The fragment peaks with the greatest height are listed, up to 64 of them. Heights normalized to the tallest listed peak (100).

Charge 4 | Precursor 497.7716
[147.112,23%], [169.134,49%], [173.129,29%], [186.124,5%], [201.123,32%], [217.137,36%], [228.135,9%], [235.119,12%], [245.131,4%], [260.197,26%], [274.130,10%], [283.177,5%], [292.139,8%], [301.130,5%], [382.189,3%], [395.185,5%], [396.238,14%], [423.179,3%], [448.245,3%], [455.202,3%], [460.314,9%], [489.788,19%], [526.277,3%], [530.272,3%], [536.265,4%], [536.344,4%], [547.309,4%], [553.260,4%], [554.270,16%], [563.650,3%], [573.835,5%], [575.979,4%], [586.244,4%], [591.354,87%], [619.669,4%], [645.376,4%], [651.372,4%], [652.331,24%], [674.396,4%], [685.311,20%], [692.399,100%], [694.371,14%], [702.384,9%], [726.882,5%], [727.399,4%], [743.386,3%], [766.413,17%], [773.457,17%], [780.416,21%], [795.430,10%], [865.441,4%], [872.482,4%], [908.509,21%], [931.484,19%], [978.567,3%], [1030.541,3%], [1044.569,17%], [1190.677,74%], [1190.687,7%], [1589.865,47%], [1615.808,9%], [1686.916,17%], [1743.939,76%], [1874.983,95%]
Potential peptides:
* IMGPHYVPGKKEDLYLK: high, 99%
Chemical formula: C93H146N22O24S
Intensity explained: 46%
Backbone bonds with an ion: 13 of 16
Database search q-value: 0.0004
Taxon: Nematostella vectensis
Order not fixed by the main ion series: P8-K10, L14-Y15
Ion assignments:
1874.983	y(16)
1743.939	y(15)
1190.677	y(10)
1589.865	y(13)
217.137	a(2)
260.197	y(2)
147.112	y(1)
908.509	y(7)
780.416	y(6)
1686.916	y(14)
235.119	internal-PH
795.430	y(13)++
292.139	internal-GPH
301.130	internal-HY
186.124	internal-GK
283.177	internal-PGK
536.344	y(4)
645.376	y(11)++
536.265	b(5)
245.131	b(2)
651.372	y(5)
872.482	y(15)++
423.179	internal-MGPH
455.202	internal-GPHY

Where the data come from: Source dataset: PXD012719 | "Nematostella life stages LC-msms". Derived from Nematostella vectensis. Digestion of the proteins employed trypsin. Instrument: Q Exactive. Processing: isotope clusters collapsed and converted to charge 1; other peaks left as measured.